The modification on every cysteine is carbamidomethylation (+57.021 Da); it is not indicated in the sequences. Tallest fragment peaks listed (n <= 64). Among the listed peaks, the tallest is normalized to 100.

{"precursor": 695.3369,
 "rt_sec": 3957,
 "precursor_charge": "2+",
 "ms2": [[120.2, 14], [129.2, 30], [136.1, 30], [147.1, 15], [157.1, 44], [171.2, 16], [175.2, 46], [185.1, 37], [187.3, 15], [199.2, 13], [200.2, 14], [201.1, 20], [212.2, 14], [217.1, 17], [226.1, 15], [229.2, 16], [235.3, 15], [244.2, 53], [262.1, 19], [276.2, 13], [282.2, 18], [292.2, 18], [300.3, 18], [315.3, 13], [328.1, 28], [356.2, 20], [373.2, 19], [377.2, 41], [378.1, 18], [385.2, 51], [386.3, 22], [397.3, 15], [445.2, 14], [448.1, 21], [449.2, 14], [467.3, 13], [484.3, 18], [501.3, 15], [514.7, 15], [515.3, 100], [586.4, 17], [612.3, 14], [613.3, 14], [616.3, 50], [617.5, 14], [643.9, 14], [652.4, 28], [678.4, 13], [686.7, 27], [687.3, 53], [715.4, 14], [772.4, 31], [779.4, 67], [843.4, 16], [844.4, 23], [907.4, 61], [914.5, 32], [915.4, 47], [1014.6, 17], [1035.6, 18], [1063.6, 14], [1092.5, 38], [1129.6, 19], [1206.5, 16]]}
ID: M(+15.99)NDVAETLDPLR
P(correct): 99%
Chemical formula: C57H96N16O22S | Calculated mass: 1388.6606 Da | Error: -1.0 ppm | Bonds covered: 6 of 11 | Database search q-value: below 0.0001 | Measured neutral mass: 1388.659 Da
Peak identities: 120.2 (a1); 157.1 (y1-H2O); 175.2 (y1); 244.2 (b2-H2O); 262.1 (b2); 377.2 (b3); 385.2 (y3); 448.1 (a4); 686.7 (precursor-H2O²⁺); 843.4 (y7); 914.5 (y8)

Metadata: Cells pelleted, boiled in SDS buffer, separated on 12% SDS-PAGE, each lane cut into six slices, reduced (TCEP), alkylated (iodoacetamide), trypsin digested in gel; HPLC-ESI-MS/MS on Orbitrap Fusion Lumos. Recorded for this sample: organism: Salmonella enterica serovar Typhimurium; material: cells; medium: M9CA medium with glucose. Cleaved with trypsin. MS instrument: Orbitrap Fusion Lumos. MS2 resolution: low (0.5 m/z tolerance).